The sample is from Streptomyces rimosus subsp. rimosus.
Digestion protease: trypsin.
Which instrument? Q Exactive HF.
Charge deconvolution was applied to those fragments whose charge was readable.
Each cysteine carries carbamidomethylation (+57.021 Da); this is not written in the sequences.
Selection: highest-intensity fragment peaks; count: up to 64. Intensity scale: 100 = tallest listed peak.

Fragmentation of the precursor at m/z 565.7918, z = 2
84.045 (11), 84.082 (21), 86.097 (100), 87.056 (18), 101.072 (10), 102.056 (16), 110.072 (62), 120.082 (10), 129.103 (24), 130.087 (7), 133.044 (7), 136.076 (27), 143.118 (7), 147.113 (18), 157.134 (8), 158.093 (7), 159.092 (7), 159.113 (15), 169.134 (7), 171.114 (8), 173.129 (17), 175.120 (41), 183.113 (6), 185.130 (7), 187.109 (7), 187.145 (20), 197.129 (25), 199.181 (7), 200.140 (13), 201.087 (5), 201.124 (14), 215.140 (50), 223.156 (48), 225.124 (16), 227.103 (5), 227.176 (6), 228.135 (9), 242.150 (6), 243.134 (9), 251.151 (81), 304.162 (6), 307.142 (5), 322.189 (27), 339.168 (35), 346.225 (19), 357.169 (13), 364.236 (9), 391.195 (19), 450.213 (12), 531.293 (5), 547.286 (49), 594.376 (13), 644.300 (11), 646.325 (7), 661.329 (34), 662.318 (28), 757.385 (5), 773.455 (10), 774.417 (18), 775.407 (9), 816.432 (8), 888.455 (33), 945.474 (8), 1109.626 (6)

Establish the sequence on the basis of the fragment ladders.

Precursor neutral mass is 1129.569 Da (m/z 565.7918, charge state 2+).

The y-ion series, read from the C-terminus, with a start of 19.018 (water plus a proton):
y1 175.120: +156.102 = R
y2 304.162: +129.042 = E
y3 391.195: +87.033 = S
y ion 547.286: +156.091 = a gap (could be R, or G + V, in either order)
y ion 661.329: +114.043 = N
y ion 774.417: +113.088 = L/I
y ion 888.455: +114.038 = N
Step from the last y ion to MH+: 242.12 = a gap (could be E + L/I, or K + N, or N + Q, in either order)

Partial sequence: <242.12>NLN<156.091>SER. L = Leu or Ile.

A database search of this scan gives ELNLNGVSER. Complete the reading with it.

Gap 242.12 -> EL (242.127)
Gap 156.091 -> GV (156.090)
Total: 1129.573 Da calculated, 1129.569 Da from the precursor.

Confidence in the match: almost certain, 99%
Assigned peaks:
84.045,immonium E-H2O
86.097,immonium L/I
87.056,immonium N
102.056,a1
158.093,y1-NH3
175.120,y1
215.140,a2
225.124,b2-H2O
243.134,b2
304.162,y2
339.168,b3-H2O
391.195,y3
547.286,y5
644.300,y6-NH3
661.329,y6
757.385,y7-NH3
774.417,y7
888.455,y8